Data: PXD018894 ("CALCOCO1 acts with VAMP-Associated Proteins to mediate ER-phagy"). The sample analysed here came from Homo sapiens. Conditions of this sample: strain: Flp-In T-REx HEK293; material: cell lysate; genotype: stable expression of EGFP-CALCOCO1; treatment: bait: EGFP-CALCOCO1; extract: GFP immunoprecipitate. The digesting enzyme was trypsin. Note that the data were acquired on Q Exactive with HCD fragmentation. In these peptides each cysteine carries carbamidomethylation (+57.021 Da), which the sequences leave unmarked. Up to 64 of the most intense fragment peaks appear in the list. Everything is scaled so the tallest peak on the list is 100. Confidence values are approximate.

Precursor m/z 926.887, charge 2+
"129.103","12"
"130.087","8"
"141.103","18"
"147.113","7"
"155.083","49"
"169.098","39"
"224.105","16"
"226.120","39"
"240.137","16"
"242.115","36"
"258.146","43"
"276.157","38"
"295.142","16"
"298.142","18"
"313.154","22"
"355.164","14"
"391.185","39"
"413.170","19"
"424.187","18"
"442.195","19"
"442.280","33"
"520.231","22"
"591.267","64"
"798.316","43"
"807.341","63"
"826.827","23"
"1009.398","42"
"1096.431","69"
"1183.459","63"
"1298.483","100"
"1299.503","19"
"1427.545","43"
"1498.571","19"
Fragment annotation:
y1-H2O	129.103
y1-NH3	130.087
int(PA-CO)	141.103
y1	147.113
int(GP)	155.083
int(PA)	169.098
int(SGP-H2O)	224.105
int(GPA)	226.120
b3-H2O	240.137
int(SGP)	242.115
b3	258.146
y2	276.157
int(PAE)	298.142
int(SGPA)	313.154
int(GPAE)	355.164
y3	391.185
int(PAED)	413.170
y4	520.231
y5	591.267
y15²⁺	798.316
y7	807.341
y16²⁺	826.827
y9	1009.398
y10	1096.431
y11	1183.459
y12	1298.483
y13	1427.545
y14	1498.571
Rank 1: LSGPAEDSSSDSEAEDEK (firm)
PTMs: none | Elemental formula: C72H113N19O38 | Monoisotopic mass: 1851.7494 Da | Intensity explained: 90% | Cleavages seen: 14 of 17 | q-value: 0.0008 | Protein match: Calcium-binding and coiled-coil domain-containing protein 1 (CALCOCO1, Q9P1Z2) | Location: 586-603 | Protein's organism: Homo sapiens | Termini: one end was not made by the enzyme | Order not fixed by the main ion series: L1-S2, S10-D11, S12-E13